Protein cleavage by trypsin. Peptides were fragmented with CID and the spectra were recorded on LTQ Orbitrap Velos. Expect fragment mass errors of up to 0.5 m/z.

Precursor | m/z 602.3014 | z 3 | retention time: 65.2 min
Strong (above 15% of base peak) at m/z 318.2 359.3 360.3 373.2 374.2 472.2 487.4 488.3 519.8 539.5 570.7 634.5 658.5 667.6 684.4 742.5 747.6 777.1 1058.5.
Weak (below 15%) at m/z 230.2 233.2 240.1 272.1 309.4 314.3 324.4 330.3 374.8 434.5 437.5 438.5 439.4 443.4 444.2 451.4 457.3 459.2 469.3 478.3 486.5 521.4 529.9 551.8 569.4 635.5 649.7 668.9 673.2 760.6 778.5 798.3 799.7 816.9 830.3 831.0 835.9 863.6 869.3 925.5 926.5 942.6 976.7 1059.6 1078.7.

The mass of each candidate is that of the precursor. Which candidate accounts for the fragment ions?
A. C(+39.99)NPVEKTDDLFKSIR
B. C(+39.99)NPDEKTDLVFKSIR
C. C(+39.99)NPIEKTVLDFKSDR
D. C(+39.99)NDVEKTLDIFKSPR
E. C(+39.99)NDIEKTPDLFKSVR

D, peptide C(+39.99)NDVEKTLDIFKSPR.

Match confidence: good
Peak assignments: 230.2 a2, 240.1 b2-H2O, 272.1 y2, 359.3 y3, 360.3 y3 isotope, 373.2 b3, 444.2 a4, 469.3 y4-H2O, 472.2 b4, 487.4 y4, 529.9 b9^2 or y9-H2O^2, 634.5 y5, 635.5 y5 isotope, 658.5 y11-H2O^2, 667.6 y11^2, 747.6 y6, 830.3 b7, 925.5 b8-H2O, 1058.5 b9, 1059.6 b9 isotope